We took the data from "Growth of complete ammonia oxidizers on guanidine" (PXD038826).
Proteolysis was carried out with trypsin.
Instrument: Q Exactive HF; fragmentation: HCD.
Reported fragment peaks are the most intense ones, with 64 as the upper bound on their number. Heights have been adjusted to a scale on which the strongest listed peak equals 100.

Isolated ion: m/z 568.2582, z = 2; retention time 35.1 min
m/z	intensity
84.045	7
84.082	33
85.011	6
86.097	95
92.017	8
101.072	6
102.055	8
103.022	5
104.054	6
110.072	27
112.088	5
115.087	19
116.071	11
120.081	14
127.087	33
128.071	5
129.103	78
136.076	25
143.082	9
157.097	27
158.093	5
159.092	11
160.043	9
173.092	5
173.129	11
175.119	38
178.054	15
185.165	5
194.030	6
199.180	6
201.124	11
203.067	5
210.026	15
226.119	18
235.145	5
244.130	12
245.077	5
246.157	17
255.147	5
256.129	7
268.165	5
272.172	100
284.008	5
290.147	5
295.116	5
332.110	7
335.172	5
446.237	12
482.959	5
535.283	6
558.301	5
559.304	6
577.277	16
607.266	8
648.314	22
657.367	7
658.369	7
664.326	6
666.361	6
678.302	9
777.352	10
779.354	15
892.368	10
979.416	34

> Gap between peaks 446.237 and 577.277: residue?
The spacing comes out at 131.040. That corresponds to methionine (M), residue mass 131.040.

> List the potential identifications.
1. (carb)-ISDEAMAEAR, 90%

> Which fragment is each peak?
84.045 → imm(E-H2O)
86.097 → imm(L/I)
102.055 → imm(E)
104.054 → imm(M)
112.088 → imm(R-NH3)
129.103 → a1
157.097 → b1
158.093 → y1-NH3
175.119 → y1
203.067 → internal-SD
226.119 → b2-H2O
244.130 → b2
245.077 → internal-DE
246.157 → y2
332.110 → internal-SDE
446.237 → y4
577.277 → y5
648.314 → y6
777.352 → y7
979.416 → y9